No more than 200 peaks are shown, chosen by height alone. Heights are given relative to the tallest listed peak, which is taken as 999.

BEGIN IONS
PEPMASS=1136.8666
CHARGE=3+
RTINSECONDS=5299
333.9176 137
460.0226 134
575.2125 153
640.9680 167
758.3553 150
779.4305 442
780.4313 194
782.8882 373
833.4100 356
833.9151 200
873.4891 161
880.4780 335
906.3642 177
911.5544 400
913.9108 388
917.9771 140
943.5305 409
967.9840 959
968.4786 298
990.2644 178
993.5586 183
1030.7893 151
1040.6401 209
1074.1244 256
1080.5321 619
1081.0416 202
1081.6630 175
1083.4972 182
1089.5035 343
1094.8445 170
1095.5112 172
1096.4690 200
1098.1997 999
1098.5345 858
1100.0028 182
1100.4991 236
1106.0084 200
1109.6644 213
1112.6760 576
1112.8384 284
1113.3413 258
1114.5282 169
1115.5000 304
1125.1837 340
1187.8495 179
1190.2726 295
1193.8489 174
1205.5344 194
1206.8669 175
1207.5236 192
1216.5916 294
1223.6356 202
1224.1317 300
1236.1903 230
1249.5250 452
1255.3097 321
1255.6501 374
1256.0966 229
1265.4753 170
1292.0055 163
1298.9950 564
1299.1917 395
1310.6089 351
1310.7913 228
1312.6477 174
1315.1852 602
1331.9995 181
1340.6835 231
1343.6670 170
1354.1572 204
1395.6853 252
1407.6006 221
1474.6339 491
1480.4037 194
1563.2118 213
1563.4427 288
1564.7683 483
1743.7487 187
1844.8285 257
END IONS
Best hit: FGAM[Oxidation]GGGGPSAAGGGTPQPTATPTLNQLLTS[Phospho]PSSAR
ID confidence: 25%
Also possible: FGAM[Oxidation]GGGGPSAAGGGTPQPTATPTLNQLLT[Phospho]SPSSAR (25%); something unlisted (50%)
The peaks do not settle the modification site.
Annotated peaks, taking the likeliest candidate: 967.9840 y18^2; 1080.5321 y20^2; 1474.6339 b18; 1564.7683 y14; 1249.5250 b16; 782.8882 y14^2; 833.4100 y15^2; 968.4786 y18^2 M+1; 1216.5916 y24^2; 1844.8285 b22; 1081.0416 y20^2 M+1; 833.9151 y15^2 M+1; 1743.7487 b21; 906.3642 b11

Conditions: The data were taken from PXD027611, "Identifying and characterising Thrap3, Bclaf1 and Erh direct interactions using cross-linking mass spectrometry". The sample analysed here came from Mus musculus. Recorded for this sample: strain: mouse embryonic stem cells; material: nuclear extract; treatment: DSSO cross-linking; extract: anti-ARID1A immunoprecipitation, high-pH reversed-phase fractionated. Protein cleavage by trypsin. How were the spectra acquired? On Orbitrap Fusion Lumos, using CID.